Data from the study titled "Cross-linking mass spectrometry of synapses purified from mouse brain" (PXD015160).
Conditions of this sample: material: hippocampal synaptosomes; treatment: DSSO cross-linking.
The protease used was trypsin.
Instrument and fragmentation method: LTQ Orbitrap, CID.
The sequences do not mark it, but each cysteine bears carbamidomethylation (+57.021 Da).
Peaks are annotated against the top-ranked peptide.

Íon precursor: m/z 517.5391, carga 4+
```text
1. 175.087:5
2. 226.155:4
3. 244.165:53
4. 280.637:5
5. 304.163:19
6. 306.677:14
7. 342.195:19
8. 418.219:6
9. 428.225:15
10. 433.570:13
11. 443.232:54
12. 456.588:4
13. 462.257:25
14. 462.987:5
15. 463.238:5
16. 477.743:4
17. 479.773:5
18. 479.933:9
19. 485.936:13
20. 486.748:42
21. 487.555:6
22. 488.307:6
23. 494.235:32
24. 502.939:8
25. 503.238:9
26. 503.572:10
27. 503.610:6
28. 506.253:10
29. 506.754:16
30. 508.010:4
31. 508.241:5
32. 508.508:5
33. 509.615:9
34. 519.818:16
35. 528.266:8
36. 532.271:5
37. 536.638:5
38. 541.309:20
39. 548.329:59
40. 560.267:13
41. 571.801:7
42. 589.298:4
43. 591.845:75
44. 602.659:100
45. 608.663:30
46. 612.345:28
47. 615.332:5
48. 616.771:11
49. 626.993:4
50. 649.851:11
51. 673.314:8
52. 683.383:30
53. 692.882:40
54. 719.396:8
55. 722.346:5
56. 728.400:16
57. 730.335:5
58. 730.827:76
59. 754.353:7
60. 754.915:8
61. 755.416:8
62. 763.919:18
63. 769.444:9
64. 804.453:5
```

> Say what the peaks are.
226.155 = y2-18, 244.165 = y2, 306.677 = b6(2+), 342.195 = b7(2+), 428.225 = b4, 433.570 = b12(3+), 443.232 = b8(2+), 462.257 = y12(3+), 477.743 = b9-18(2+), 485.936 = y13(3+), 486.748 = b9(2+), 503.610 = b14(3+), 506.253 = b10-18(2+), 509.615 = y14(3+), 519.818 = y9(2+), 536.638 = b15(3+), 541.309 = b5, 548.329 = y10(2+), 571.801 = b11(2+), 591.845 = y11(2+), 608.663 = b17(3+), 612.345 = b6, 649.851 = b12(2+), 683.383 = b7, 692.882 = y12(2+), 719.396 = y13-18(2+), 728.400 = y13(2+), 754.915 = b14(2+), 755.416 = b14(2+) isotope, 763.919 = y14(2+), 769.444 = y7, 804.453 = b15(2+)

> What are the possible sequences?
1) RGDVLAAW[Oxidation]SGIRPLVTDPK [fairly high, 90%]

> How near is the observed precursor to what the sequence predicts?
The calculated m/z comes out at 517.5391, for an error of 0.0 ppm.